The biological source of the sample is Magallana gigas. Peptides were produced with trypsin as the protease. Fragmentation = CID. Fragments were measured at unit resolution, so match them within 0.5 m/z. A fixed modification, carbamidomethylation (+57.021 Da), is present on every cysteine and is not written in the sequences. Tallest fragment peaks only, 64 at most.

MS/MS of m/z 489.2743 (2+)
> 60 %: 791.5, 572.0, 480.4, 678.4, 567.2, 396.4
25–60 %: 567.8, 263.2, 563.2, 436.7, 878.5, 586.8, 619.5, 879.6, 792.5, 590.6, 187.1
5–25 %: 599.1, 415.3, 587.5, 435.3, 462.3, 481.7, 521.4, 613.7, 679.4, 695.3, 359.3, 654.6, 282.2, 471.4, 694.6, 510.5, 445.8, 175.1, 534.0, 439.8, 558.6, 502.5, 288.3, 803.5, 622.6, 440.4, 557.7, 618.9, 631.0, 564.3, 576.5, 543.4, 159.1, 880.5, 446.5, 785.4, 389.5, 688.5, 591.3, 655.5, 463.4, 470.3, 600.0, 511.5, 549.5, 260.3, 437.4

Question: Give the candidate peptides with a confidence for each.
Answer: VSLDQFIR - 99%

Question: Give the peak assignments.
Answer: a2+ = 159.1, y1+ = 175.1, b2+ = 187.1, b3-H2O+ = 282.2, y2+ = 288.3, y6++ = 396.4, b4+ = 415.3, y3+ = 435.3, y7++ = 439.8, parent-H2O++ = 480.4, b5+ = 543.4, y4+ = 563.2, y4+ M+1 = 564.3, y5+ = 678.4, y5+ M+1 = 679.4, b7-H2O+ = 785.4, y6+ = 791.5, y6+ M+1 = 792.5, b7+ = 803.5, y7+ = 878.5

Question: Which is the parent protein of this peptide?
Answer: protein-tyrosine-phosphatase (CGI_10001559, K1PLY9), residues 57 to 64; it is shared, with other genes numbering 2.

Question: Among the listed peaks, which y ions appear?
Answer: y1, y2, y3, y4, y5, y6 and y7.